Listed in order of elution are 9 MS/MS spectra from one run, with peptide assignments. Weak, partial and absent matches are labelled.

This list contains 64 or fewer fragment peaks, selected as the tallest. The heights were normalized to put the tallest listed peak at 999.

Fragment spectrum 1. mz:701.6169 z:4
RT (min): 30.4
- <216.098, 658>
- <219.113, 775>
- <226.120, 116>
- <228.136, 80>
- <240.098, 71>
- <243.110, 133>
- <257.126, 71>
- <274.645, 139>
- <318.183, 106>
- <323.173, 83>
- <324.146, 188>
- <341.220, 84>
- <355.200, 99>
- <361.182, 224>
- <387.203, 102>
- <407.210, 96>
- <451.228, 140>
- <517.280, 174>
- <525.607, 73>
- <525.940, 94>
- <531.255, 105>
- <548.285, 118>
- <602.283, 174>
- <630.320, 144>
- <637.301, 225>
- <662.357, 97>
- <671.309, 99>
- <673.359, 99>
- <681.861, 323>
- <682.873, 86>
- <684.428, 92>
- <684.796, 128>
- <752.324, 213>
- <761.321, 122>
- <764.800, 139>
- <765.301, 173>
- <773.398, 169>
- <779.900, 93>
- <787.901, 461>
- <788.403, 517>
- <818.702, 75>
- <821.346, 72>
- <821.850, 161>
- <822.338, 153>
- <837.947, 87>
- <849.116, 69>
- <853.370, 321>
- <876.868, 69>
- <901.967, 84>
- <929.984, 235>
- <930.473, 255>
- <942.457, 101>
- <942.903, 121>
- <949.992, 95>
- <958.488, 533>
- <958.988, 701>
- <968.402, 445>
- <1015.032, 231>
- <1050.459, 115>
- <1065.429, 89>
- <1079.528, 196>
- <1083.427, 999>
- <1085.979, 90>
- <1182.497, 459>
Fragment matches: 681.861 (y12^2+), 787.901 (y14^2+ +PD), 525.607 (y14^3+), 929.984 (y18^2+), 958.488 (y19^2+ +G), 1015.032 (y20^2+ +I), 849.116 (y25^3+), 257.126 (b2 +QQ), 451.228 (b4 +PP), 548.285 (b5 +P), 773.398 (b7 +PQ), 673.359 (y12-NH3^2+), 240.098 (b2-NH3), 531.255 (b5-NH3), 228.136 (internal IGG), 243.110 (internal GGGA), 323.173 (internal QPP), 517.280 (internal PPPPQ), 525.940 (y14^3+ 13C), 788.403 (y14^2+ 13C), 958.988 (y19^2+ 13C)
Peptide candidates:
#1 QQPPPPQIGGGAVPDNGYHIGHGVRPR at M+2 (90%)
Mods: none
Backbone bonds with an ion: 8 of 26
Order not shown by the fragments: P6-Q7, G10-V13, P14-D15, N16-R27

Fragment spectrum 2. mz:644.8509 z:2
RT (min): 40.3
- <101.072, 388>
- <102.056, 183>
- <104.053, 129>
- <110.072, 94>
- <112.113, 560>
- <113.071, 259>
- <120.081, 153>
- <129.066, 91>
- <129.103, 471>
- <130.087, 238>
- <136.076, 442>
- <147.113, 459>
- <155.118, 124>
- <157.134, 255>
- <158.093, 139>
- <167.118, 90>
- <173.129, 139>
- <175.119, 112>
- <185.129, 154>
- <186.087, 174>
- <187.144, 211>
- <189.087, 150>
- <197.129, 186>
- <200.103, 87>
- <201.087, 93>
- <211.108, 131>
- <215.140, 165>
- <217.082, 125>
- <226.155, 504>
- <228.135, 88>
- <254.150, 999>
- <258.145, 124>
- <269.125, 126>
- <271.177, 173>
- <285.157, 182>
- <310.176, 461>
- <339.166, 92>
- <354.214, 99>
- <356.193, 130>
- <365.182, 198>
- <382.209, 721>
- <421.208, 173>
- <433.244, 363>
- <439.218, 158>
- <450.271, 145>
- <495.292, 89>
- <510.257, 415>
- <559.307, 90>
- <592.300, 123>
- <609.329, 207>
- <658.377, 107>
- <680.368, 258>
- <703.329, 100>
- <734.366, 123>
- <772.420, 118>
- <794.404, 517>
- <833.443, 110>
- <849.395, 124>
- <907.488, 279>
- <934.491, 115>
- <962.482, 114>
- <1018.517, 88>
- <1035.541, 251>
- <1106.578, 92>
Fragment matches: 147.113 (y1 +K), 310.176 (y2 +Y), 439.218 (y3 +E), 510.257 (y4 +A), 794.404 (y7 +NAV), 907.488 (y8 +I), 1035.541 (y9 +Q), 254.150 (b2 +(+26.02)-LN), 382.209 (b3 +Q), 495.292 (b4 +I), 609.329 (b5 +N), 680.368 (b6 +A), 129.103 (y1-H2O), 130.087 (y1-NH3), 421.208 (y3-H2O), 1018.517 (y9-NH3), 365.182 (b3-NH3), 112.113 (a1), 226.155 (a2), 354.214 (a3), 158.093 (internal NA-CO), 186.087 (internal NA), 201.087 (internal AE), 228.135 (internal IN), 285.157 (internal NAV), 356.193 (internal NQI), 101.072 (Q immonium), 102.056 (E immonium), 136.076 (Y immonium)
Peptide candidates:
#1 (+26.02)-LNQINAVAEYK (85%)
Mods: an acetaldehyde adduct on the N-terminus
Backbone bonds with an ion: 9 of 10
Order not shown by the fragments: L1-N2

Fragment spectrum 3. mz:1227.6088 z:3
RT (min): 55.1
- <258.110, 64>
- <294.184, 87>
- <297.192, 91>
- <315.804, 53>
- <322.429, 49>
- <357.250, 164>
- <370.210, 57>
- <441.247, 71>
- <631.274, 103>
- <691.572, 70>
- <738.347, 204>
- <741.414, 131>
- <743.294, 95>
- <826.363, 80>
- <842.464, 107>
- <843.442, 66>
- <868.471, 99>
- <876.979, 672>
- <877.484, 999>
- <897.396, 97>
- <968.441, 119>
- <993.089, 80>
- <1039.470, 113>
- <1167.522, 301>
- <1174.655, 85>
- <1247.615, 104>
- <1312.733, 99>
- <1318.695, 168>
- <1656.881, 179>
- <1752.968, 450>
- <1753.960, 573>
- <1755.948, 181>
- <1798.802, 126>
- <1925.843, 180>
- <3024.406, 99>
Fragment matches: 357.250 (y3 +PLK), 741.414 (y7), 842.464 (y8 +T), 1312.733 (y12), 1752.968 (y16), 876.979 (y16^2+), 631.274 (b5), 1925.843 (b18), 868.471 (y16-NH3^2+), 258.110 (internal DAA), 297.192 (internal PAK), 370.210 (internal QLQ), 441.247 (internal PPVF), 877.484 (y16^2+ 13C), 1753.960 (y16 13C)
Peptide candidates:
#1 EMEQLQPAKPSDDDAAAQPPVFTQQLTGPTEPLK at M+3 (40%)
#2 EMEQLQ(+0.98)PAKPSDDDAAAQPPVFTQQLTGPTEPLK at M+2 (5%)
A deamidated peptide is hard to tell from a heavier isotope of the unmodified one.

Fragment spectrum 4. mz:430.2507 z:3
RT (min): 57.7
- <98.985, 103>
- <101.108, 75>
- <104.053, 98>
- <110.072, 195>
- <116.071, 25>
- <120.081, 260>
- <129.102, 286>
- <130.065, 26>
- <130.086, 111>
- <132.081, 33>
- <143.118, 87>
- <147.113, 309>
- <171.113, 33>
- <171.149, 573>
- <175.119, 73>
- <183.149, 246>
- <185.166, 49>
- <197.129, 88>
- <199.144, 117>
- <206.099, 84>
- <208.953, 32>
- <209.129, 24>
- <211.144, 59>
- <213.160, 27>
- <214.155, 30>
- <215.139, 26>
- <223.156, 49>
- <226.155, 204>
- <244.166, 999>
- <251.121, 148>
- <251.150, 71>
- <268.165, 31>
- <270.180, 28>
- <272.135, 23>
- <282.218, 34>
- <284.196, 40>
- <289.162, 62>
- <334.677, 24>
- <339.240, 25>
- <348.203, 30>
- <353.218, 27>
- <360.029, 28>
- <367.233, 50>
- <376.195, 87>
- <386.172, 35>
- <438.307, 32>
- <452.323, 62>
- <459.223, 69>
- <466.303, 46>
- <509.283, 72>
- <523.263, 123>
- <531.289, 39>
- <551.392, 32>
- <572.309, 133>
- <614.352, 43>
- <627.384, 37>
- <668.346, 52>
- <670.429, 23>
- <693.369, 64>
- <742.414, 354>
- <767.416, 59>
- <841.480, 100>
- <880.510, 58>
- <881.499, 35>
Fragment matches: 175.119 (y1 +R), 289.162 (y2 +N), 376.195 (y3 +S), 523.263 (y4 +F), 693.369 (y6 +GL), 213.160 (b2 +IV), 272.135 (y2-NH3), 367.233 (b4-H2O), 185.166 (a2), 120.081 (F immonium)
Peptide candidates:
#1 IVTAPLGLFSNR at M+1 (80%)

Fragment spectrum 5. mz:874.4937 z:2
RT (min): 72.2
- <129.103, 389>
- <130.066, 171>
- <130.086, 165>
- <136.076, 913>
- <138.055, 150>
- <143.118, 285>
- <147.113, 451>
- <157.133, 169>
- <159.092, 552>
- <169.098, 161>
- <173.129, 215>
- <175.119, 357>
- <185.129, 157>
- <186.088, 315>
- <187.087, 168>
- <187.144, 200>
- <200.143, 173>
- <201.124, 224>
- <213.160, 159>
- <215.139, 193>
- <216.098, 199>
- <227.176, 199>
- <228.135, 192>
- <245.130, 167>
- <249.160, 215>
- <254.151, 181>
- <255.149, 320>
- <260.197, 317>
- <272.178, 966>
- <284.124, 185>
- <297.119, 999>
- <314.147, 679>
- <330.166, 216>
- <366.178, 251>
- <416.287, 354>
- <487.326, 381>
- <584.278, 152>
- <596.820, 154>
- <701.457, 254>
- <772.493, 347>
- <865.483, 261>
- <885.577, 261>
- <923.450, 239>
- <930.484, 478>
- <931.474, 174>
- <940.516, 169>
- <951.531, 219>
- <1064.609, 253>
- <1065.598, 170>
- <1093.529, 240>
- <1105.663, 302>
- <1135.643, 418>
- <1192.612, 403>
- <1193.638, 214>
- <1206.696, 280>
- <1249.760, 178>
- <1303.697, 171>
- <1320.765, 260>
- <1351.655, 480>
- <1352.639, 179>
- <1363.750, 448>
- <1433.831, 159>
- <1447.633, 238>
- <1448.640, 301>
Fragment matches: 147.113 (y1 +K), 260.197 (y2 +L), 416.287 (y4 +GV), 487.326 (y5 +A), 701.457 (y7 +TL), 772.493 (y8 +A), 885.577 (y9 +L), 1105.663 (y11 +GY), 1320.765 (y13 +NT), 1433.831 (y14 +L), 186.088 (b2 +QG), 314.147 (b3 +Q), 129.103 (y1-H2O), 130.086 (y1-NH3), 297.119 (b3-NH3), 865.483 (prec-NH3^2+), 228.135 (internal AGV), 136.076 (Y immonium)
Peptide candidates:
#1 QGQLNTGYLATLAGVLK at M+1 (99%)
Mods: none
Backbone bonds with an ion: 11 of 16
Order not shown by the fragments: Q1-G2, N5-T6, G7-Y8, T11-L12, G14-V15

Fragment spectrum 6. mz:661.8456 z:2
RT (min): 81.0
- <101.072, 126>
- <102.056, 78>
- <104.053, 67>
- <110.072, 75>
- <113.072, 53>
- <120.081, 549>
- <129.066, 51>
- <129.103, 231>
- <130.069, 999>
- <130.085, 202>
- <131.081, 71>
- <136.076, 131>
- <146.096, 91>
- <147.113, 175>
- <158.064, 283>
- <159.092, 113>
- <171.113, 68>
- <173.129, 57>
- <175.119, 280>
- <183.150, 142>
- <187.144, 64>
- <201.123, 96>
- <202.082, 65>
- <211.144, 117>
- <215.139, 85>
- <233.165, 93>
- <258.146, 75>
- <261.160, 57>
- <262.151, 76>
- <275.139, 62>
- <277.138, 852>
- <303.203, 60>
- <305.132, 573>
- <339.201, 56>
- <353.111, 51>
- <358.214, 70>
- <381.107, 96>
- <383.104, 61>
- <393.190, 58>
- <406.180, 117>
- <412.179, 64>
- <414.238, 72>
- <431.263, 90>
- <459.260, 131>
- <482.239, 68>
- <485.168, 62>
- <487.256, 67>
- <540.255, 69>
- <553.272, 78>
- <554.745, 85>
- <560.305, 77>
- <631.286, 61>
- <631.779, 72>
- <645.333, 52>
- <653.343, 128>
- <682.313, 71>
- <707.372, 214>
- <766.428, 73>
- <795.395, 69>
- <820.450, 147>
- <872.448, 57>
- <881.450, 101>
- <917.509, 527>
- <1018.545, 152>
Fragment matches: 147.113 (y1 +K), 303.203 (y3 +GV), 431.263 (y4 +Q), 560.305 (y5 +E), 707.372 (y6 +F), 820.450 (y7 +L), 917.509 (y8 +P), 459.260 (y8^2+), 158.064 (b1 +(+26.02)-M), 305.132 (b2 +F), 406.180 (b3 +T), 129.103 (y1-H2O), 130.085 (y1-NH3), 414.238 (y4-NH3), 130.069 (a1), 277.138 (a2), 183.150 (internal PL-CO), 211.144 (internal PL), 233.165 (internal LF-CO), 261.160 (internal LF), 358.214 (internal PLF), 487.256 (internal PLFE), 101.072 (Q immonium), 102.056 (E immonium), 104.053 (M immonium), 120.081 (F immonium)
Peptide candidates:
#1 (+26.02)-MFTPLFEQGVK (85%)
Mods: an acetaldehyde adduct on the N-terminus
Backbone bonds with an ion: 9 of 10
Order not shown by the fragments: G9-V10

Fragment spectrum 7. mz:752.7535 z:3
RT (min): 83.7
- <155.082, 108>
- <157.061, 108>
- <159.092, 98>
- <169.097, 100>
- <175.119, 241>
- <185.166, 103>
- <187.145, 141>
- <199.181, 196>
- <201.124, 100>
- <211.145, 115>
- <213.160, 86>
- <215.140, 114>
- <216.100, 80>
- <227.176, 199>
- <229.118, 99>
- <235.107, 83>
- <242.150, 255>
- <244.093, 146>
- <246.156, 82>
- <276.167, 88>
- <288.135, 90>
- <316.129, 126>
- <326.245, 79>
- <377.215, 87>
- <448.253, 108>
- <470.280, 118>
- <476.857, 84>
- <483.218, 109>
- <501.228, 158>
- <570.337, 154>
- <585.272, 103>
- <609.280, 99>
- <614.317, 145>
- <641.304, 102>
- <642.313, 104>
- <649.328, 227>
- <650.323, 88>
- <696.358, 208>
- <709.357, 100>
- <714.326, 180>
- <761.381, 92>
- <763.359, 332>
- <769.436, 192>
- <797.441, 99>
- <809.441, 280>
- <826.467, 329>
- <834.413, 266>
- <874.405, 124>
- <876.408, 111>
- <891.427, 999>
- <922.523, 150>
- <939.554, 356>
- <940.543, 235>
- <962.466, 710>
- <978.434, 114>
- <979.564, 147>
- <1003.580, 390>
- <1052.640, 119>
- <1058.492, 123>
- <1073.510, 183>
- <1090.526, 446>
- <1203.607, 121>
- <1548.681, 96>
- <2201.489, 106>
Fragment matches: 175.119 (y1 +R), 276.167 (y2 +T), 377.215 (y3 +T), 448.253 (y4 +A), 649.328 (y6 +SN), 834.413 (y8 +AN), 891.427 (y9 +G), 962.466 (y10 +A), 1090.526 (y11 +Q), 1203.607 (y12 +L), 501.228 (b5), 614.317 (b6 +I), 826.467 (b8 +VI), 939.554 (b9 +L), 1052.640 (b10 +L), 874.405 (y9-NH3), 1073.510 (y11-NH3), 483.218 (b5-H2O), 696.358 (b7-NH3), 809.441 (b8-NH3), 922.523 (b9-NH3), 185.166 (internal IV-CO), 199.181 (internal IL-CO), 201.124 (internal DI-CO), 213.160 (internal IV), 216.100 (internal NT), 227.176 (internal IL), 229.118 (internal DI), 242.150 (internal LQ), 326.245 (internal IVI)
Peptide candidates:
#1 LGNTDIVILLLQAGANSNATTR at M+1 (99%)
Mods: none
Backbone bonds with an ion: 14 of 21
Order not shown by the fragments: L1-D5, V7-I8, A15-N16, S17-N18

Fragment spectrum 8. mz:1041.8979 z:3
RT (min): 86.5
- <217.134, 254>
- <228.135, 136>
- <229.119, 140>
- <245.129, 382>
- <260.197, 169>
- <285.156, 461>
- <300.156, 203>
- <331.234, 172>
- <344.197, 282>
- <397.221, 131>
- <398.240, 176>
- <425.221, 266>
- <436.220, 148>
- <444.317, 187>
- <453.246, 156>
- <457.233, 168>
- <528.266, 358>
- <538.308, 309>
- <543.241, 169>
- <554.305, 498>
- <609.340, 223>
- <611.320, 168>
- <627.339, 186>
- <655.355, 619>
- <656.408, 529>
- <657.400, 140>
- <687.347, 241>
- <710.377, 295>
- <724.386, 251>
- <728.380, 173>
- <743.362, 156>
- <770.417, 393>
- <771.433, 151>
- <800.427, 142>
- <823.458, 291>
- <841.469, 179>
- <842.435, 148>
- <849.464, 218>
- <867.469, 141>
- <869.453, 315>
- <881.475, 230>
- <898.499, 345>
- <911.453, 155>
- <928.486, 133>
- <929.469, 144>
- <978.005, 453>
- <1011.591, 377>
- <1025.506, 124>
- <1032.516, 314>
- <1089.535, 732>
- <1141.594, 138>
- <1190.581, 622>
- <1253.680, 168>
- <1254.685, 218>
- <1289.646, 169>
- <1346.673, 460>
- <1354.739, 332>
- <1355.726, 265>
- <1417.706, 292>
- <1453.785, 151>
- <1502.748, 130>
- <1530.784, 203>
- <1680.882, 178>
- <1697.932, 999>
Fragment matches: 260.197 (y2 +LK), 331.234 (y3 +A), 444.317 (y4 +L), 656.408 (y6 +PD), 898.499 (y8 +QN), 1011.591 (y9 +L), 1253.680 (y11 +NQ), 627.339 (y11^2+), 1354.739 (y12 +T), 1453.785 (y13 +V), 1697.932 (y15 +PF), 849.464 (y15^2+), 285.156 (b3 +GQV), 398.240 (b4 +L), 1680.882 (y15-NH3), 881.475 (b9-H2O), 300.156 (internal DLA), 344.197 (internal VPF), 453.246 (internal LQNP), 687.347 (internal PFVTNQ), 1254.685 (y11 13C)
Peptide candidates:
#1 GQVLSVSIDEANLVPFVTNQLQNPDLALK at M+1 (75%)
#2 GQVLSVSIDEAN(+0.98)LVPFVTNQLQNPDLALK (10%)
A deamidated peptide is hard to tell from a heavier isotope of the unmodified one.

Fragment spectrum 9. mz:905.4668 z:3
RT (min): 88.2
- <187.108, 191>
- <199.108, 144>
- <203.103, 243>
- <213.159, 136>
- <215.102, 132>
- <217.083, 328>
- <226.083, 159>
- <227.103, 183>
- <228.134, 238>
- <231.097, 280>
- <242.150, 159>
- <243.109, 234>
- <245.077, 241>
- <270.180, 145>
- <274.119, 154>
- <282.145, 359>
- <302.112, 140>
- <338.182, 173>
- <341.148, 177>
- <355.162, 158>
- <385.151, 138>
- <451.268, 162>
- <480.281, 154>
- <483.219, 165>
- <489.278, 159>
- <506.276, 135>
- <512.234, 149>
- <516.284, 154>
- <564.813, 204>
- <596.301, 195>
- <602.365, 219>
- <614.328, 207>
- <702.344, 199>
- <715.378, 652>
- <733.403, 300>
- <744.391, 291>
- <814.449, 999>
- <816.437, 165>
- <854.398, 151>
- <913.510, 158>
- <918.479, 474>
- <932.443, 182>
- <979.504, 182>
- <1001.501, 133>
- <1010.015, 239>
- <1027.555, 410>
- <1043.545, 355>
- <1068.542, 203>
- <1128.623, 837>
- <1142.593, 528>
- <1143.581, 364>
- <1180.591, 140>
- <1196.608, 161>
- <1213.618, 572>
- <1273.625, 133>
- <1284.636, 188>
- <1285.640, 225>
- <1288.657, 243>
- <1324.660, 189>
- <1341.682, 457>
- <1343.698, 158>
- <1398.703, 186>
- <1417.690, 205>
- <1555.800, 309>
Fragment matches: 338.182 (y2 +YR), 451.268 (y3 +L), 614.328 (y4 +Y), 715.378 (y5 +T), 814.449 (y6 +V), 913.510 (y7 +V), 1027.555 (y8 +N), 1142.593 (y9 +D), 1213.618 (y10 +A), 1341.682 (y11 +Q), 1555.800 (y13 +DV), 231.097 (b2 +TE), 932.443 (b9), 1273.625 (b12 +LLD), 1196.608 (y10-NH3), 1324.660 (y11-NH3), 918.479 (y16-NH3^2+), 512.234 (b5-H2O), 203.103 (a2), 187.108 (internal DV-CO), 199.108 (internal PT), 215.102 (internal DV), 227.103 (internal EP), 228.134 (internal VQ), 516.284 (internal PSFAL)
Peptide candidates:
#1 TEPTTPSFALLDVQADNVVTYLYR at M+1 (99%)
Mods: none
Backbone bonds with an ion: 14 of 23
Order not shown by the fragments: T1-E2, P3-A9, Y23-R24

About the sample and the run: The protease used was trypsin. Fragmentation: HCD.